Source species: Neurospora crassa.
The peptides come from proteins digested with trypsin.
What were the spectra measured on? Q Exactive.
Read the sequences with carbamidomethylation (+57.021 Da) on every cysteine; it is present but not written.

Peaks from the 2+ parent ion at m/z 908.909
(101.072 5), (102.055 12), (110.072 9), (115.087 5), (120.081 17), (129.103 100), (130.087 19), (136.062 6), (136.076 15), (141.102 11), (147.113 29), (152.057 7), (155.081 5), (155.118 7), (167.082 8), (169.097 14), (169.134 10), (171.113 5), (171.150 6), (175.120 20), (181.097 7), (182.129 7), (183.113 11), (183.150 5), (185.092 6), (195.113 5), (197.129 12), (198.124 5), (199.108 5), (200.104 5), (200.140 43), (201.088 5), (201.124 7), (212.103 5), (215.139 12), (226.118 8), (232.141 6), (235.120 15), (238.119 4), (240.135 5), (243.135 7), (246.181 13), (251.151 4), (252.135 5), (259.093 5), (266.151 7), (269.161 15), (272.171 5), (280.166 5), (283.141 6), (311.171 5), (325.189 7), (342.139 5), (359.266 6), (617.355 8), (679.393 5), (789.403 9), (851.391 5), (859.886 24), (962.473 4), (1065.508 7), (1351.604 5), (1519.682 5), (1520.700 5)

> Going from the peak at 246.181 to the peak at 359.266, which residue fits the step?
Taking the difference yields 113.085, in agreement with leucine or isoleucine (L/I), residue mass 113.084.

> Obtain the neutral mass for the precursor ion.
1815.803 Da, which is the difference m/z − 1.00728 multiplied by 2.

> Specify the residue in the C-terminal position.
That is lysine (K).

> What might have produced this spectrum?
- AKS[Phospho]VNGDFEGDEELVK, 0.90

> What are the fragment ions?
102.055 = imm(E) | 120.081 = imm(F) | 129.103 = y(1)-H2O | 130.087 = y(1)-NH3 | 147.113 = y(1) | 182.129 = b(2)-H2O | 183.113 = b(2)-NH3 | 200.140 = b(2) | 246.181 = y(2) | 269.161 = b(3)-H3PO4 | 359.266 = y(3) | 617.355 = y(5) | 789.403 = y(7) | 1065.508 = y(9) | 1351.604 = y(12) | 1519.682 = y(14)-H3PO4

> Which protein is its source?
Phosphatidylserine decarboxylase proenzyme 1, mitochondrial (PSD1, Q1K800), residues 260 to 275.

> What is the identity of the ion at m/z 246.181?
The ion y(2) gives the peak at m/z 246.181; it corresponds to the last 2 residues (VK), charge 1+.